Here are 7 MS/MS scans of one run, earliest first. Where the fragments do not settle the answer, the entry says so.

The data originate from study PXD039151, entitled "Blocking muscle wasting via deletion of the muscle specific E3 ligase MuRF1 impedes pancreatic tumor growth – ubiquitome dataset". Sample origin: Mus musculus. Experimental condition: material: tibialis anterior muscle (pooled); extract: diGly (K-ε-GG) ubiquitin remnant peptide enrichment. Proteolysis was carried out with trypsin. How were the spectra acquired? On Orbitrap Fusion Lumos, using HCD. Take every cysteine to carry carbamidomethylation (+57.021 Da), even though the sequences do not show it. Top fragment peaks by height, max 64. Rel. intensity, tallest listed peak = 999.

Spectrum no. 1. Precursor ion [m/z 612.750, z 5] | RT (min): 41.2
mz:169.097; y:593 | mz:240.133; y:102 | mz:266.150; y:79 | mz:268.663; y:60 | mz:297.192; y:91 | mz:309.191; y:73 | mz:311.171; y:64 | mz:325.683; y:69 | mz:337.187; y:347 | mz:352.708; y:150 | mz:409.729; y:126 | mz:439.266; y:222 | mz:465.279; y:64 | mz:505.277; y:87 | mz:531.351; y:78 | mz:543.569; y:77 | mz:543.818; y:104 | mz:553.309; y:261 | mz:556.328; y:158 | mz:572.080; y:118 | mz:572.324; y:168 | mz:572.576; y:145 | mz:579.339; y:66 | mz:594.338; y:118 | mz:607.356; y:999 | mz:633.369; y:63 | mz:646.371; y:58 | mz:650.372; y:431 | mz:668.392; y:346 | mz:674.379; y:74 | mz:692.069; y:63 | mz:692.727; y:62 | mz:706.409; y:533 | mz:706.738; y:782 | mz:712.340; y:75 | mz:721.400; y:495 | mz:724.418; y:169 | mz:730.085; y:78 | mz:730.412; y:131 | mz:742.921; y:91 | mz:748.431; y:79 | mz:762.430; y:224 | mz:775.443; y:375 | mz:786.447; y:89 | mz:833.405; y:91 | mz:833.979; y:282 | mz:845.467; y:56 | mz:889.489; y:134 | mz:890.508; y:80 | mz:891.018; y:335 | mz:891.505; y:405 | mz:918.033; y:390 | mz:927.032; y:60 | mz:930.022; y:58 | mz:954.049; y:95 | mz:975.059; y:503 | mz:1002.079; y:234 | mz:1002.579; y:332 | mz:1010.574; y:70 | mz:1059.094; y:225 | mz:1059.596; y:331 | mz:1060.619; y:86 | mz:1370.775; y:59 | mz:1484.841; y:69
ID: KPAAAPAPAPAPAPAPAKPK[GG]EEKIDLSAIK (confidence 55%); KPAAAPAPAPAPAPAPAKPKEEK[GG]IDLSAIK (confidence 25%); KPAAAPAPAPAPAPAPAK[GG]PKEEKIDLSAIK (confidence 5%); K[GG]PAAAPAPAPAPAPAPAKPKEEKIDLSAIK (confidence 5%)
Same sequence; the site is what is uncertain.
Species: Mus musculus
Ion assignments, taking the likeliest candidate: 531.351 y5, 646.371 y6, 1484.841 y12, 742.921 y12^2, 891.018 y15^2, 594.338 y15^3, 975.059 y17^2, 650.372 y17^3, 1010.574 y18^2, 1059.094 y19^2, 706.409 y19^3, 730.085 y20^3, 762.430 y21^3, 297.192 b3, 439.266 b5, 268.663 b6^2, 607.356 b7, 352.708 b8^2, 775.443 b9, 724.418 b17^2, 1370.775 y11-NH3, 833.979 y14-NH3^2, 918.033 y16-NH3^2, 1002.079 y18-NH3^2, 169.097 internal-PA, 240.133 internal-PAA, 266.150 internal-PAP, 311.171 internal-PAAA, 337.187 internal-APAP, 465.279 internal-PAPAK, 505.277 internal-PAPAPA, 706.738 y19^3 13C, 1002.579 y18-NH3^2 13C, 1059.596 y19^2 13C

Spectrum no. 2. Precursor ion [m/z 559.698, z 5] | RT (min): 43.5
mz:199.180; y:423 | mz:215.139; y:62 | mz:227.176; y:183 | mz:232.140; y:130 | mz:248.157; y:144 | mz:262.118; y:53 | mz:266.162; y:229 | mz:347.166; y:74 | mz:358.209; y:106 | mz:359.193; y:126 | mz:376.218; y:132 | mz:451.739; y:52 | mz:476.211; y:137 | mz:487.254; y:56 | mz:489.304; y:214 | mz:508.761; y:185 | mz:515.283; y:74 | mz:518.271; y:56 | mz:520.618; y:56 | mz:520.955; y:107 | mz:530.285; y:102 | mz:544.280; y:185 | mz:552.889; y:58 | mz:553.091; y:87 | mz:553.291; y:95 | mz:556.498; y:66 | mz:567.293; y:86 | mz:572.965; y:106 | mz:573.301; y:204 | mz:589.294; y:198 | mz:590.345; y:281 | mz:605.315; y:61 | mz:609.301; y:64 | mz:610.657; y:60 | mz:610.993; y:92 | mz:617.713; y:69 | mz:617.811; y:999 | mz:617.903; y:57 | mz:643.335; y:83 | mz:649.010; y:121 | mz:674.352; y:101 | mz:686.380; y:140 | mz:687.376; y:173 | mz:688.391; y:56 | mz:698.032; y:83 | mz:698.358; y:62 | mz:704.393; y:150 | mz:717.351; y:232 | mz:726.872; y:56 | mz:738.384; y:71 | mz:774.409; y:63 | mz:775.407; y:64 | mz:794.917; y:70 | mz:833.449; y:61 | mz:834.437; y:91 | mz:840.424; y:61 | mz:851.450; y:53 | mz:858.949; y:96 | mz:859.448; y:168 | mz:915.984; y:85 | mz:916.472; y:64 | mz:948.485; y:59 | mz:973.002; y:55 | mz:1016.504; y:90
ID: HKPPKVQEK[GG]CQLEINFNTLQTK (confidence 60%); HKPPK[GG]VQEKCQLEINFNTLQTK (confidence 30%); anything else (confidence 10%)
Same sequence; the site is what is uncertain.
Ion assignments, taking the likeliest candidate: 248.157 y2, 376.218 y3, 489.304 y4, 590.345 y5, 704.393 y6, 851.450 y7, 487.254 y19^5, 266.162 b2, 858.949 b13^2, 572.965 b13^3, 610.657 b14^3, 358.209 y3-H2O, 359.193 y3-NH3, 686.380 y6-H2O, 687.376 y6-NH3, 833.449 y7-H2O, 834.437 y7-NH3, 948.485 y8-NH3, 573.301 b13^3 13C, 610.993 b14^3 13C, 859.448 b13^2 13C

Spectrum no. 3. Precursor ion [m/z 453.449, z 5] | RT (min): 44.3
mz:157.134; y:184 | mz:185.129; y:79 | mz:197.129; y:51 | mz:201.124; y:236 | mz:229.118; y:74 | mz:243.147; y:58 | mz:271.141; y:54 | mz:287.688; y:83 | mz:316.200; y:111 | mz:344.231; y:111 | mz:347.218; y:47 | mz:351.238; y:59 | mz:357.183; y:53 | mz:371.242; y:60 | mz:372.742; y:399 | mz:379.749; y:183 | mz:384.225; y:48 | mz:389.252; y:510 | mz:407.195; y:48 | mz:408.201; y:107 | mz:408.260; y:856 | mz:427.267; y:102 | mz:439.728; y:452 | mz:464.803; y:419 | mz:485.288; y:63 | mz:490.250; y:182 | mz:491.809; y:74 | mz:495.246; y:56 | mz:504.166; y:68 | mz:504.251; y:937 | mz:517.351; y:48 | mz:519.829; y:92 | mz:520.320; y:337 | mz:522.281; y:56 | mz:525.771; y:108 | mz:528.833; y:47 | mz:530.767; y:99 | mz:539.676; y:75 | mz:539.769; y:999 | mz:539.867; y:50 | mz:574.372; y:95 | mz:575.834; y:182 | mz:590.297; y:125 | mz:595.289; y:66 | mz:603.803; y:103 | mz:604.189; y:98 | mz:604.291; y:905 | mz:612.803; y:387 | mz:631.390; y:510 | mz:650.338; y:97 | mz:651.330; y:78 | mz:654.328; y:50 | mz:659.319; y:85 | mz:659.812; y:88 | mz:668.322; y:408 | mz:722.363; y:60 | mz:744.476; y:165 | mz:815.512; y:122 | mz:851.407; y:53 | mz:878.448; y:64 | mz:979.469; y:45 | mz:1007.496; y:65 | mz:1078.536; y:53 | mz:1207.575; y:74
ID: DLQHRLDEAEQLALK[GG]GGKK (confidence 50%); DLQHRLDEAEQIALK[GG]GGKK (confidence 50%)
Mass alone cannot separate the I and L versions.
Ion assignments, taking the likeliest candidate: 389.252 y4, 631.390 y5, 316.200 y5^2, 744.476 y6, 372.742 y6^2, 815.512 y7, 408.260 y7^2, 464.803 y8^2, 528.833 y9^2, 229.118 b2, 650.338 b5, 878.448 b7, 439.728 b7^2, 1007.496 b8, 504.251 b8^2, 1078.536 b9, 539.769 b9^2, 1207.575 b10, 604.291 b10^2, 668.322 b11^2, 371.242 y4-H2O, 520.320 y9-NH3^2, 495.246 b8-H2O^2, 530.767 b9-H2O^2, 595.289 b10-H2O^2, 659.319 b11-H2O^2, 659.812 b11-NH3^2, 201.124 a2, 157.134 internal-LA-CO, 185.129 internal-LA, 243.147 internal-GGK, 427.267 internal-ALK[GG], 485.288 internal-K[GG]GGK, 522.281 internal-HRLD

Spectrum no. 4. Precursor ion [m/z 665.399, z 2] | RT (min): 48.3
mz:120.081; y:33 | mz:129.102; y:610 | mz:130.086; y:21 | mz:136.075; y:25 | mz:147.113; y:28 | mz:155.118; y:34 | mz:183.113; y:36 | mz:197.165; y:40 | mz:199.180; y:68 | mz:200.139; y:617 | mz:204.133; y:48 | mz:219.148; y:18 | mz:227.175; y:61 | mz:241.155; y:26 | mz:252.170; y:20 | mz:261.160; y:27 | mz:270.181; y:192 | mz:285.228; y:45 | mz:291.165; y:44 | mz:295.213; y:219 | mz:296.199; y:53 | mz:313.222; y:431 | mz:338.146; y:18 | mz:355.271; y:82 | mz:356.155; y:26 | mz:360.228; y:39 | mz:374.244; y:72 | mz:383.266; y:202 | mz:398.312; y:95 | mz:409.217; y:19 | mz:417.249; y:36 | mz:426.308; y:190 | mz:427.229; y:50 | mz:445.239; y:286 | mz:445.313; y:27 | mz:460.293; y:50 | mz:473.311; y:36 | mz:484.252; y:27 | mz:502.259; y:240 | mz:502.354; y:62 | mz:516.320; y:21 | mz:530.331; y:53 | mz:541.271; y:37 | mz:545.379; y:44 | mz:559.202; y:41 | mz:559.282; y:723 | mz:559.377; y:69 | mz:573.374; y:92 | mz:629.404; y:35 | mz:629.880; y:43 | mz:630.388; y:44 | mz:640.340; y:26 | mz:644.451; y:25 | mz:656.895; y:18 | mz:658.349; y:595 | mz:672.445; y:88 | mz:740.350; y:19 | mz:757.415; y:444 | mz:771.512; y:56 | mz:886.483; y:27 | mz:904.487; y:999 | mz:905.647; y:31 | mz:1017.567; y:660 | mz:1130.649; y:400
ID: AKIIFVVGGPGSGK (confidence 99%)
Formula: C62H104N16O16
Species: Mus musculus
Order not shown by the fragments: P10-G11
Ion assignments: 147.113 y1, 204.133 y2, 291.165 y3, 445.239 y5, 502.259 y6, 559.282 y7, 658.349 y8, 757.415 y9, 904.487 y10, 1017.567 y11, 1130.649 y12, 629.880 y13^2, 200.139 b2, 313.222 b3, 426.308 b4, 573.374 b5, 672.445 b6, 771.512 b7, 129.102 y1-H2O, 130.086 y1-NH3, 427.229 y5-H2O, 484.252 y6-H2O, 541.271 y7-H2O, 640.340 y8-H2O, 886.483 y10-H2O, 183.113 b2-NH3, 295.213 b3-H2O, 296.199 b3-NH3, 285.228 a3, 398.312 a4, 545.379 a5, 644.451 a6, 199.180 internal-II-CO, 227.175 internal-II, 261.160 internal-IF, 355.271 internal-KII, 360.228 internal-IFV, 374.244 internal-IIF, 473.311 internal-IIFV, 120.081 imm(F)

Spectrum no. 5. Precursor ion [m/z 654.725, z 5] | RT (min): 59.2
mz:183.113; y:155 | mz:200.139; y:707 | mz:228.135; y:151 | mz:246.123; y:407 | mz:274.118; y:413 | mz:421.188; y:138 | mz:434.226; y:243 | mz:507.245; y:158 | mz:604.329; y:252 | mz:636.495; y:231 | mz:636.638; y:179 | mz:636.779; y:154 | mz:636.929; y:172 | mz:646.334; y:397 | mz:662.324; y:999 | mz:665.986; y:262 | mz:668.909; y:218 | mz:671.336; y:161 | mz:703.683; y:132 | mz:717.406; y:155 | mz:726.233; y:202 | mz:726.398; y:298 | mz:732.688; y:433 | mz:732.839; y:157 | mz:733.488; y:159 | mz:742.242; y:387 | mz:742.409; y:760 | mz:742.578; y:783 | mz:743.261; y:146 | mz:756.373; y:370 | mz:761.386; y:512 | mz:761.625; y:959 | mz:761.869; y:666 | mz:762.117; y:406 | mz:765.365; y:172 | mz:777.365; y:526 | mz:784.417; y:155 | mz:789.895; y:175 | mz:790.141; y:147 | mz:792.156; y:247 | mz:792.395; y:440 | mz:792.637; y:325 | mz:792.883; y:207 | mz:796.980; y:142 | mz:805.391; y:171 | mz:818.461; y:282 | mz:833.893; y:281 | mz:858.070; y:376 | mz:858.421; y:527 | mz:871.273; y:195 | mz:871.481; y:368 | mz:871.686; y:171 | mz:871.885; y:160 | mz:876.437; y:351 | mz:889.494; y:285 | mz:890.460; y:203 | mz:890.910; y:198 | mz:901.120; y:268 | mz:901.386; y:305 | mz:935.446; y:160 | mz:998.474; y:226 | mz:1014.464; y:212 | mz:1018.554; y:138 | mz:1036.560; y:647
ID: NLDNLKGTFASLSELHCDKLHVDPENFR (confidence 90%)
Formula: C142H221N41O46S
Order not shown by the fragments: N1-L2, D3-K6, G7-T8, S13-L15, C17-L20, P24-R28
Ion assignments: 662.324 y5, 777.365 y6, 876.437 y7, 507.245 y8^2, 765.365 y12^2, 833.893 y13^2, 998.474 y16^2, 665.986 y16^3, 703.683 y17^3, 732.688 y18^3, 756.373 y19^3, 805.391 y20^3, 858.070 y22^3, 228.135 b2, 858.421 y7-H2O, 200.139 a2

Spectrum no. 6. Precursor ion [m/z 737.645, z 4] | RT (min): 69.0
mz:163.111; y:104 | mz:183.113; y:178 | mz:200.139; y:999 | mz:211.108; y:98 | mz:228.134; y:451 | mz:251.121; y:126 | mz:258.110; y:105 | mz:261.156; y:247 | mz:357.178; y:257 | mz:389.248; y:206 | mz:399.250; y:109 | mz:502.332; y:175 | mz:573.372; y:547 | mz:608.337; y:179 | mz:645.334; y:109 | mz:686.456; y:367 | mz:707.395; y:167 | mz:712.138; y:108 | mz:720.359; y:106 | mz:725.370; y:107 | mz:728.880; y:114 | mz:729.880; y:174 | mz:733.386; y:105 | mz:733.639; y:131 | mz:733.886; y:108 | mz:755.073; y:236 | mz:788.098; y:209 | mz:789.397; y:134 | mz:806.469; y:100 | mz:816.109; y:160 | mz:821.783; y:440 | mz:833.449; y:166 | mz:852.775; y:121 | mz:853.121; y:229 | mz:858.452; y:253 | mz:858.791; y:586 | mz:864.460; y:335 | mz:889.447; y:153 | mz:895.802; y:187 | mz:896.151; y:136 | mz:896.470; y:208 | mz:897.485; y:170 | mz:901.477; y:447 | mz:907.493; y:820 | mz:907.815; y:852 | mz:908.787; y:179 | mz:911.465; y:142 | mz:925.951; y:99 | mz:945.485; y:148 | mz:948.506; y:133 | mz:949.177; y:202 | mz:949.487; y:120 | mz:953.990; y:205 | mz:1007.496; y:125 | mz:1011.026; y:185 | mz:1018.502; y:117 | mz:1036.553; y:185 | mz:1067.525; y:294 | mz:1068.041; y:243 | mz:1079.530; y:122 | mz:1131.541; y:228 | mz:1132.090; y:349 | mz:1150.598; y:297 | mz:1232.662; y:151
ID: NLEQTVK[GG]DLQHRLDEAEQLALKGGK (confidence 99%)
Formula: C125H211N39O43
Order not shown by the fragments: N1-L2, D8-E15, A16-E17, G23-K25
Ion assignments: 261.156 y3, 389.248 y4, 502.332 y5, 573.372 y6, 686.456 y7, 1011.026 y18^2, 1132.090 y19^2, 755.073 y19^3, 788.098 y20^3, 821.783 y21^3, 864.460 y22^3, 907.493 y23^3, 228.134 b2, 357.178 b3, 645.334 b15^3, 1067.525 b17^2, 1131.541 b18^2, 896.470 b22^3, 399.250 y8-NH3^2, 211.108 b2-NH3, 200.139 a2, 733.386 precursor-NH3^4, 258.110 internal-EQ, 733.639 precursor-NH3^4 13C, 733.886 precursor-NH3^4 13C2

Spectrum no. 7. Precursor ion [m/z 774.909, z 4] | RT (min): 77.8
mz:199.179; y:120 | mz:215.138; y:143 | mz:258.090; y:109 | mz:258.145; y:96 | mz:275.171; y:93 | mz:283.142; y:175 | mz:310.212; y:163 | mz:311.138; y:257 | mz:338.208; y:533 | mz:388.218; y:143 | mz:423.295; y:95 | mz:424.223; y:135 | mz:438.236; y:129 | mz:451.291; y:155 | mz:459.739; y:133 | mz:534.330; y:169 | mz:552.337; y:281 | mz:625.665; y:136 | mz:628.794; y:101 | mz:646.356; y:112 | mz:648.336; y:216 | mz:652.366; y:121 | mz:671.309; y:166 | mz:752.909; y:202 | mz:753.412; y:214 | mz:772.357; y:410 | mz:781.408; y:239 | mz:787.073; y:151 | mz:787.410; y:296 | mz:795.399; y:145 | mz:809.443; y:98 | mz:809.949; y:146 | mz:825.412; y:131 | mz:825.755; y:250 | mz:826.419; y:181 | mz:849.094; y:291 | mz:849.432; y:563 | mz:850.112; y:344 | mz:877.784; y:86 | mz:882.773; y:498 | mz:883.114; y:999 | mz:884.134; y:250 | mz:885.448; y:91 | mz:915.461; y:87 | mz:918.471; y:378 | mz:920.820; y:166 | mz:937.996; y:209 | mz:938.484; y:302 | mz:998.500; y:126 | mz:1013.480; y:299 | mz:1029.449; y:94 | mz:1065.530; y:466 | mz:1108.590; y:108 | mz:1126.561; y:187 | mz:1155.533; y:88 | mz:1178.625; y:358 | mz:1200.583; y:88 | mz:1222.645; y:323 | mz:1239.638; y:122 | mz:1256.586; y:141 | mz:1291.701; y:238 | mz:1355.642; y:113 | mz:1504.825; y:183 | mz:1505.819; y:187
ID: [Gln->pyro-Glu]-QLLLTADDRVNPCIGGVILFHETLYQK (confidence 99%)
Formula: C140H222N36O41S
Order not shown by the fragments: Q1-L3, A6-D7, D8-V10, P12-C13, G16-V17, Q26-K27
Ion assignments: 275.171 y2, 438.236 y3, 652.366 y5, 781.408 y6, 918.471 y7, 459.739 y7^2, 1065.530 y8, 1178.625 y9, 1291.701 y10, 646.356 y10^2, 1504.825 y13, 752.909 y13^2, 809.443 y14^2, 937.996 y16^2, 625.665 y16^3, 787.073 y20^3, 849.094 y22^3, 882.773 y23^3, 338.208 b3, 451.291 b4, 552.337 b5, 1108.590 b10, 1222.645 b11, 825.412 b15^2, 849.432 b23^3, 258.145 y2-NH3, 534.330 b5-H2O, 310.212 a3, 423.295 a4, 215.138 internal-LT, 258.090 internal-PC, 753.412 y13^2 13C, 787.410 y20^3 13C, 809.949 y14^2 13C, 883.114 y23^3 13C, 1505.819 y13 13C